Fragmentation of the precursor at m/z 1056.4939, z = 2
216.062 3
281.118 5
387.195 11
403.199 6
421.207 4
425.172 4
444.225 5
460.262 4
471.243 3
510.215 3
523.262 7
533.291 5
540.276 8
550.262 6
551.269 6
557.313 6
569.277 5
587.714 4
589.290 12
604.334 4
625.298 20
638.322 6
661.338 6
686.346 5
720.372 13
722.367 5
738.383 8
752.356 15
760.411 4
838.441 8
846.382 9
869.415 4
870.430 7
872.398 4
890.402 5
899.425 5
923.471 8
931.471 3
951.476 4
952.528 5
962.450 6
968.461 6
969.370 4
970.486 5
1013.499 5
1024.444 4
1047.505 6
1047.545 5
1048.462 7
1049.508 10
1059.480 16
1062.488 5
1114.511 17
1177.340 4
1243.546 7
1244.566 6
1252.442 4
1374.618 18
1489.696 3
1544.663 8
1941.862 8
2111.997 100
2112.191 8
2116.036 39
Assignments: 625.298 = b6; 1374.618 = y11; 1114.511 = y9; 752.356 = y6; 720.372 = b7-H2O; 589.290 = y5; 846.382 = y14^2; 1941.862 = y16; 738.383 = b7; 1243.546 = y10; 962.450 = y16-H2O^2; 403.199 = b4-H2O; 550.262 = b5-H2O; 899.425 = y7; 869.415 = b8; 421.207 = b4
Sequences that fit:
* GIYSFGLMETNFYDQAQK | 0.99
Formula: C96H138N22O30S
Calculated monoisotopic mass: 2110.9670 Da
Precursor error: +3.0 ppm
Matched intensity: 28%
Bonds covered: 9 of 17
Protein's organism: Mus musculus
Residues whose order the peaks leave open: G1-I2, Y3-S4, F5-G6, T10-N11, D14-K18

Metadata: organism=Mus musculus. Digested with trypsin. Instrument for these spectra: timsTOF Pro. These are deconvoluted peaks, so an ion of higher charge, the precursor included, can appear at its 1+ m/z.